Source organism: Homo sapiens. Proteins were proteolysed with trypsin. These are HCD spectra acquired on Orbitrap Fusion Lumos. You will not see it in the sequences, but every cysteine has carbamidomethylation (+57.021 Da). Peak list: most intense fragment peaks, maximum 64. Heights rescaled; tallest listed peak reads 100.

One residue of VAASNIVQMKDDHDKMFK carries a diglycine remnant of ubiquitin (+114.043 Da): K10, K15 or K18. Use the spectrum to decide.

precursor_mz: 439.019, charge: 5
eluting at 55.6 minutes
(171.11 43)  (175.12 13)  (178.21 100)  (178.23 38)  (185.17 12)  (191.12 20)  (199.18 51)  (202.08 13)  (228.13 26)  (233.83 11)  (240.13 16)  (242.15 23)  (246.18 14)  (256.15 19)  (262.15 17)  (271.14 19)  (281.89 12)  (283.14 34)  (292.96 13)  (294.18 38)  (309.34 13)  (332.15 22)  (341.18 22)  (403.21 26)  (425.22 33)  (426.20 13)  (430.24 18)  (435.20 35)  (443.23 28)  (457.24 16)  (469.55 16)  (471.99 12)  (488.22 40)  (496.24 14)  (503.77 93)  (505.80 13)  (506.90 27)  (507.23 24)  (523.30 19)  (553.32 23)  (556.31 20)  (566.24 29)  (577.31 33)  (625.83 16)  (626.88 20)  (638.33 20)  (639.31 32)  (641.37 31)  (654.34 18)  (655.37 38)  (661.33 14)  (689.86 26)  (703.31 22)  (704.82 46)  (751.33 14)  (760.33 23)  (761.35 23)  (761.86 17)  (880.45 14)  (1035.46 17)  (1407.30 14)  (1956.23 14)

Site: K10. Peptide: VAASNIVQMK[GG]DDHDKMFK. ion(s): y6++ at 403.21, y4 at 553.32 and y8 at 1035.46 | fits: K10 | does not fit: K15. Looking at y2 at 294.18, y6++ at 403.21 and y4 at 553.32, the match is with K10, not with K18.

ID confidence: firm
Peaks accounted for: y10++ = 704.82; b2 = 171.11; y2 = 294.18; b7 = 655.37; y3 = 425.22; y9++ = 639.31; b5 = 443.23; y6++ = 403.21; b3 = 242.15; y4 = 553.32; y11-NH3++ = 760.33; b6 = 556.31; y8 = 1035.46; b5-NH3 = 426.20